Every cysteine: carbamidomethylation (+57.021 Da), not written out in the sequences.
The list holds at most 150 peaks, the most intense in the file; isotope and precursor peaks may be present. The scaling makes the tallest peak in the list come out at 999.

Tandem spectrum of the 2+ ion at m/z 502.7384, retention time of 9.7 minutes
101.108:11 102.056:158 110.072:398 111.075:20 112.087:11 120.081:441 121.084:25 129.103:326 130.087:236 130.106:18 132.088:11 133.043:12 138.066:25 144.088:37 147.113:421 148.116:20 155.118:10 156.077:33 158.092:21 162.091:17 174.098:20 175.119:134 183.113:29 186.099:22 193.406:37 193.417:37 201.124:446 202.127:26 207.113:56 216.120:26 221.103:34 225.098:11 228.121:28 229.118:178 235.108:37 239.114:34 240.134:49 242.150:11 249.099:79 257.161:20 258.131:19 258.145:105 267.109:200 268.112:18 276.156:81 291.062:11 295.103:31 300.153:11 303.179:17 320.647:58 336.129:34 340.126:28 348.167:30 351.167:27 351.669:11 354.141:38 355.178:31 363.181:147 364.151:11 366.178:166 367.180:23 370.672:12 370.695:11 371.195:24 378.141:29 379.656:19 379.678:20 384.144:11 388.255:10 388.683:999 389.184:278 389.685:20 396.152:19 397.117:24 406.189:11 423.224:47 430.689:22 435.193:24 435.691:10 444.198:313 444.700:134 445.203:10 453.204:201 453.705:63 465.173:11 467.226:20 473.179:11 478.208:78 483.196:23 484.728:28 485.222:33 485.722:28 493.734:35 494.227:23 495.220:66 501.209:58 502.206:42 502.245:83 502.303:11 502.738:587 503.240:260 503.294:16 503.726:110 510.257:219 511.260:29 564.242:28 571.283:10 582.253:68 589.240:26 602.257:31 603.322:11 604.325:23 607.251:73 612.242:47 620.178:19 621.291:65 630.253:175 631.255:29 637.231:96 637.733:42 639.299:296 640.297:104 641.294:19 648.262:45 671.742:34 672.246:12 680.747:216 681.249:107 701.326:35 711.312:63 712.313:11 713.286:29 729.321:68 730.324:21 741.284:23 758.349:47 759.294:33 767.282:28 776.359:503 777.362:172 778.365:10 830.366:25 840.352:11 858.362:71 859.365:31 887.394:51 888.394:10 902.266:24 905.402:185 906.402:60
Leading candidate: VEHESFEK
Confidence: 0.99
Mods: none | Chemical formula: C44H65N11O16 | Share of listed intensity explained: 75% | Bond coverage: 7 of 7 | From protein: Poliovirus receptor (PVR, P15151) | Protein's organism: Homo sapiens | Measured neutral mass: 1003.462 Da
Labelled peaks: 388.683 y6++, 502.738 precursor++, 776.359 y6+, 201.124 a2+, 120.081 Imm-F, 147.113 y1+, 110.072 Imm-H, 129.103 y1-H2O+, 444.198 y7-H2O++, 639.299 y5+, 389.184 y6++ isotope, 503.240 precursor++ isotope, 130.087 y1-NH3+, 510.257 y4+, 453.204 y7++, 267.109 EH internal, 905.402 y7+, 229.118 b2+, 777.362 y6+ isotope, 366.178 b3+, 102.056 Imm-E, 444.700 y7-H2O++ isotope, 258.145 y2-H2O+, 276.156 y2+, 249.099 EH-H2O internal, 858.362 b7+, 729.321 b6+, 582.253 b5+, 495.220 b4+, 621.291 y5-H2O+, 453.705 y7++ isotope, 711.312 b6-H2O+, 906.402 y7+ isotope, 501.209 HESF internal, 207.113 SF-CO internal, 887.394 y7-H2O+, 758.349 y6-H2O+, 423.224 y3+, 354.141 HES internal, 235.108 SF internal, 493.734 precursor-H2O++, 701.326 a6+, 336.129 HES-H2O internal, 239.114 EH-CO internal, 859.365 b7+ isotope, 348.167 b3-H2O+, 378.141 EHE-H2O internal, 511.260 y4+ isotope, 564.242 b5-H2O+, 202.127 a2+ isotope, 830.366 a7+, 121.084 Imm-F isotope, 494.227 precursor-NH3++, 367.180 b3+ isotope, 730.324 b6+ isotope, 467.226 a4+, 389.685 y6++ 2nd isotope, 111.075 Imm-H isotope, 379.678 y6-H2O++, 148.116 y1+ isotope, 396.152 EHE internal, 268.112 EH internal isotope, 130.106 y1-H2O+ isotope, 712.313 b6-H2O+ isotope, 840.352 b7-H2O+, 364.151 ESF internal, 101.108 Imm-K, 888.394 y7-H2O+ isotope, 778.365 y6+ 2nd isotope, 445.203 y7-H2O++ 2nd isotope

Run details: The sample material stems from Homo sapiens. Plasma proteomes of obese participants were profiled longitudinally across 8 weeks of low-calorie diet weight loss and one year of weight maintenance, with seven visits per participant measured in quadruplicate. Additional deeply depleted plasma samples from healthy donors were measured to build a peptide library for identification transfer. Sample conditions: material: blood plasma. The protein sample was treated with trypsin for digestion. The spectra were recorded with HCD fragmentation.